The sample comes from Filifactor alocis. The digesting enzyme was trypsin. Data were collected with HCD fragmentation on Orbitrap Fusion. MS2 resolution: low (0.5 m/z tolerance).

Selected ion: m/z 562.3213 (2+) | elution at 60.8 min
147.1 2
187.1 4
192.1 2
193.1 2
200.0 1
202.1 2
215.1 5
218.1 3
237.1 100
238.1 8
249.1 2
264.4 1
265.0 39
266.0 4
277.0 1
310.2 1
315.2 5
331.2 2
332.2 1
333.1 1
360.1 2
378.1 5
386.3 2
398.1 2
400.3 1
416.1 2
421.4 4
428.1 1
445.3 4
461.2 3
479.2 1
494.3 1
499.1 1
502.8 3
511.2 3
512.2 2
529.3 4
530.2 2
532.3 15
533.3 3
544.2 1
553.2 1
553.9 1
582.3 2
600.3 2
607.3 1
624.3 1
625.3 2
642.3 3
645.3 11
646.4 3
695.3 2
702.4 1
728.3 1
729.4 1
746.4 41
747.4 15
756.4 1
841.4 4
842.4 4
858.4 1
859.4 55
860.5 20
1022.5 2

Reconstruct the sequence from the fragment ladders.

A neutral mass of 1122.628 Da follows from the precursor at m/z 562.3213 with charge 2+.

y ladder (C-terminus first), start = water + proton (19.018):
y2 218.1: +199.1 = a gap, perhaps A + K/Q
y3 331.2: +113.1 = L/I
y4 445.3: +114.1 = N
y5 532.3: +87.0 = S
y6 645.3: +113.0 = L/I
y7 746.4: +101.1 = T
y8 859.4: +113.0 = L/I
Last y ion to whole peptide (MH+): 264.2 = a gap, perhaps T + Y

Reading the b ions from the N-terminus, with a proton (1.007) as the start:
b2 265.0: +264.0 = a gap, perhaps T + Y
b3 378.1: +113.1 = L/I

Combined: <264.0>LTLSNL<199.1>. These steps give only the mass of each gap. Mass does not tell L from I, so L stands for either.

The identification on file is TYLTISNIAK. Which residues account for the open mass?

TY accounts for the 264.0 gap (calc. 264.111).
AK accounts for the 199.1 gap (calc. 199.132).
Whole peptide: calculated 1122.628 Da, measured 1122.628.

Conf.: 0.99
Fragment annotation: y2 (218.1) | a2 (237.1) | b2 (265.0) | y3 (331.2) | b3-H2O (360.1) | b3 (378.1) | y4 (445.3) | b4-H2O (461.2) | y9-H2O 2+ (502.8) | y5 (532.3) | y5 iso1 (533.3) | y6 (645.3) | y6 iso1 (646.4) | y7 (746.4) | y7 iso1 (747.4) | y8-H2O (841.4) | y8 (859.4) | y8 iso1 (860.5)